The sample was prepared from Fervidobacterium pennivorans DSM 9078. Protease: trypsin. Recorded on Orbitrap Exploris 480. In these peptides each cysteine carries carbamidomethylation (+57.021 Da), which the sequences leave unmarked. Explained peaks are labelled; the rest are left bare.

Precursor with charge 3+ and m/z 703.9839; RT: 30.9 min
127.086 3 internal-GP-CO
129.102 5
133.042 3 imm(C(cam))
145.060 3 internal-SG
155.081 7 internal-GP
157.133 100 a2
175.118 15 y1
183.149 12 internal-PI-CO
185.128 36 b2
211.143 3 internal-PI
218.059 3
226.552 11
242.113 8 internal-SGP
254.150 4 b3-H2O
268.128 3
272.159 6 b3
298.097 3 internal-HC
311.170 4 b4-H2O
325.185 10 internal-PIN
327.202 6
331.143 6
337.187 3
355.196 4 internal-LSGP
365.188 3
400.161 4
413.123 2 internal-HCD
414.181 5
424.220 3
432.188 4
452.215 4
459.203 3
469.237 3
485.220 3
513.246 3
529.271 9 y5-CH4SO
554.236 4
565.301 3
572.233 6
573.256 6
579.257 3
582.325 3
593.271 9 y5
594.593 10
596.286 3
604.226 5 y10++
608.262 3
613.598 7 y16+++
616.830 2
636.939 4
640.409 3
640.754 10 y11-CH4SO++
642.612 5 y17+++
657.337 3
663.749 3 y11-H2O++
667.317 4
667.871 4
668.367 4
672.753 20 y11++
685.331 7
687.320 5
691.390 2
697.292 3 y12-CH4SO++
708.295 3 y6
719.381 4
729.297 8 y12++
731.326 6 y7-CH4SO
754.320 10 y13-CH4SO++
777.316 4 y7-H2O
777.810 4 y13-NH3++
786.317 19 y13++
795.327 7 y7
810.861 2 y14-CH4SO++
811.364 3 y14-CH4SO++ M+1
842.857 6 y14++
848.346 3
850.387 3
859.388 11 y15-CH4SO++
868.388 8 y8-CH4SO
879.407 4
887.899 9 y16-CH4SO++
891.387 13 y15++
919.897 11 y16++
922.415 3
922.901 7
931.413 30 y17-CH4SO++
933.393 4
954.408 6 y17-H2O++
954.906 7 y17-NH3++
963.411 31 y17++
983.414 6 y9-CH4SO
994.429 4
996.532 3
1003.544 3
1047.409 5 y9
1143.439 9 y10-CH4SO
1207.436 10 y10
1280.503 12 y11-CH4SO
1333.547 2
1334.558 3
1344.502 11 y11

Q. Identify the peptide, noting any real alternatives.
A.
1. ALSGPINIHCDHSDAM(ox)AER (confidence 99%)